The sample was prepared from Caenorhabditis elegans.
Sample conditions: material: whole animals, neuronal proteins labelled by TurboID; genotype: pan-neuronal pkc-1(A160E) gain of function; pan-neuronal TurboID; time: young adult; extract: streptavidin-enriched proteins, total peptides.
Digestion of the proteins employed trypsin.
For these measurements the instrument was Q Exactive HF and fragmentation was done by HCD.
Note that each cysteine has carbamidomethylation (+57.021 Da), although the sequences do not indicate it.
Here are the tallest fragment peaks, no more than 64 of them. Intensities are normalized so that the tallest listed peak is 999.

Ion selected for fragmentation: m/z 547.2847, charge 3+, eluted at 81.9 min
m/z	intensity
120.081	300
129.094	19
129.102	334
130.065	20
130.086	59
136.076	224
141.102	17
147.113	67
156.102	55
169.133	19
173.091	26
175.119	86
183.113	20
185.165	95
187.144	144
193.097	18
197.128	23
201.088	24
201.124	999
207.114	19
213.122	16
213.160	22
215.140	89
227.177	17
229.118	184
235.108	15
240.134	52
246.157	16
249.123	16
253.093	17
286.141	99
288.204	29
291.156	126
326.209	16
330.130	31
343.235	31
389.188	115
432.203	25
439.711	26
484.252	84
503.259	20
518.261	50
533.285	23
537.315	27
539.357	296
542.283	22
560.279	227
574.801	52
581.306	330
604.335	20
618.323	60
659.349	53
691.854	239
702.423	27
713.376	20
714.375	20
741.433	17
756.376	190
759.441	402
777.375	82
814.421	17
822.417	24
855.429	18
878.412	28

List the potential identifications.
KEFSLYANVRPCR (99%)

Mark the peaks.
imm F = 120.081, y11^2 = 691.854, imm Y = 136.076, y12^2 = 756.376, y4-NH3^2 = 286.141, y1 = 175.119, y10^2 = 618.323, y9^2 = 574.801, b2-H2O = 240.134, y8^2 = 518.261, y3 = 432.203, y7-NH3 = 855.429